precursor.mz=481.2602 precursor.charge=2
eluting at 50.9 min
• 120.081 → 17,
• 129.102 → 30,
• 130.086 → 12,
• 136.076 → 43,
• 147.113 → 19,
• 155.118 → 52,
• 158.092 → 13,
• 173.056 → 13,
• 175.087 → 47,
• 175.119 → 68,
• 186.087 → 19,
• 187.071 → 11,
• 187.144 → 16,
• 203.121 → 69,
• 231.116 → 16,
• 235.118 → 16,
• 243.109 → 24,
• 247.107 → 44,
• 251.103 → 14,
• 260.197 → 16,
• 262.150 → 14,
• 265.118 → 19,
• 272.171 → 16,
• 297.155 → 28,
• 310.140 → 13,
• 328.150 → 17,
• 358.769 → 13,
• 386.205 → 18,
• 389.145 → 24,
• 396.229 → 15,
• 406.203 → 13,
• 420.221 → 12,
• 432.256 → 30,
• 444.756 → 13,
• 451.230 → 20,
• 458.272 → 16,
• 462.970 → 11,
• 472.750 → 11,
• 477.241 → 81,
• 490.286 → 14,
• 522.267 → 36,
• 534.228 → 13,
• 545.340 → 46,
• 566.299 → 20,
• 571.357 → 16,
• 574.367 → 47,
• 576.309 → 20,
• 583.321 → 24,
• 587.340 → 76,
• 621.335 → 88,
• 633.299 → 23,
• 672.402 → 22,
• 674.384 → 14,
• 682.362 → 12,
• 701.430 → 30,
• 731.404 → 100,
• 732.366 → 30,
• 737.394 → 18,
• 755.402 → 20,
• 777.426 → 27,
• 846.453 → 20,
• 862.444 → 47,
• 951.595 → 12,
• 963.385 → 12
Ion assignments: 158.092 [y1-17]; 175.119 [y1]; 203.121 [a2]; 231.116 [b2]; 262.150 [y2]; 432.256 [y4]; 472.750 [precursor-17(2+)]; 545.340 [y5]; 674.384 [y6]; 682.362 [b7-18]; 731.404 [y7]; 862.444 [y8]
Top hit: VMGELAVSR
Probability correct: 0.99
Mods: none
Formula: C40H72N12O13S
Share of listed intensity explained: 25%
Bond coverage: 7 of 8
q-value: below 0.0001
Protein's organism: Chlamydomonas reinhardtii
Order taken from the database: A6-V7

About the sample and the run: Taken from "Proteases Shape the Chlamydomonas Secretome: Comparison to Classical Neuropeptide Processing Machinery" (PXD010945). The analysed material came from Chlamydomonas reinhardtii. Recorded for this sample: material: soluble secretome of mating gametes; extract: SDS-PAGE gel slice, tryptic digest. Protein cleavage by trypsin. Instrument of acquisition: Orbitrap Fusion.